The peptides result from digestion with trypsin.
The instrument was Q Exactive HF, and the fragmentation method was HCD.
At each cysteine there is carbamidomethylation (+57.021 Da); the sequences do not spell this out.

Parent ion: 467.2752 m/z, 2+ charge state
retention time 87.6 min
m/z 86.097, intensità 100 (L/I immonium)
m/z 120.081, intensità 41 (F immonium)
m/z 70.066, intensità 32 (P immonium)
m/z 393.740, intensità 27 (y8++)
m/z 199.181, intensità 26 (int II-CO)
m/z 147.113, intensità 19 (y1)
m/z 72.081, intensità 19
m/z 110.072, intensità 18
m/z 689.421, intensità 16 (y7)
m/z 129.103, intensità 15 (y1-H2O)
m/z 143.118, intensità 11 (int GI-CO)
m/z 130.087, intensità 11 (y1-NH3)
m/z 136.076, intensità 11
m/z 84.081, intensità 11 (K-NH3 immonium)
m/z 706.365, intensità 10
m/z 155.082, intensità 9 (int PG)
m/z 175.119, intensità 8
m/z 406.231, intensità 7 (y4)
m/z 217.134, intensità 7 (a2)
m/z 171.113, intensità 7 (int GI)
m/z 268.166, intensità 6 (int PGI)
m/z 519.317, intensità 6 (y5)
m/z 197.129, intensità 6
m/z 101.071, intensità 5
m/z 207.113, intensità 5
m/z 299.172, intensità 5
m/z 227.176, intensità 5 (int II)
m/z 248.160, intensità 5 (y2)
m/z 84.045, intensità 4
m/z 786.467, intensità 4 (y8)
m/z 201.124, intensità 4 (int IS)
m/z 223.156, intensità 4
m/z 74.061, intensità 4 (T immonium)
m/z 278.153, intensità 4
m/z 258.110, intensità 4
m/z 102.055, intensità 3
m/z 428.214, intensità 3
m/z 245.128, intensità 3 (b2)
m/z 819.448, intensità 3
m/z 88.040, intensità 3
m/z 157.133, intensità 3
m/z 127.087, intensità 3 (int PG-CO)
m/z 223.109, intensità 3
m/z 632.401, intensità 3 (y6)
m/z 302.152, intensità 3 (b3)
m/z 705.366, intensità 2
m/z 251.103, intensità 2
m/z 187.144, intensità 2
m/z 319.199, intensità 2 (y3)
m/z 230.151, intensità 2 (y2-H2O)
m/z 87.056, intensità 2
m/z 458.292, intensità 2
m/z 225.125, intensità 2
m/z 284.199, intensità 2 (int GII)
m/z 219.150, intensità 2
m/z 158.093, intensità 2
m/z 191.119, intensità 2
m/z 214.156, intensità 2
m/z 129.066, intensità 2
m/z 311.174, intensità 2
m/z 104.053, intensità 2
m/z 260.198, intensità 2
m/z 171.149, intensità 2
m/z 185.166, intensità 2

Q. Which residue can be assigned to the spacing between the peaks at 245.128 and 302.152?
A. The gap is 57.024, which matches glycine (G), residue mass 57.021.

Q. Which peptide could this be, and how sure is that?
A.
  FPGIISATK - 99%

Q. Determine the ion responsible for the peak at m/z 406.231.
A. Ion y4 is the peak at m/z 406.231: the last 4 residues (SATK), charge 1+.

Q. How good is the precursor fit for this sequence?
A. The calculated m/z is 467.2738, so the error is +2.9 ppm.

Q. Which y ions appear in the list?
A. y1, y2, y3, y4, y5, y6, y7 and y8.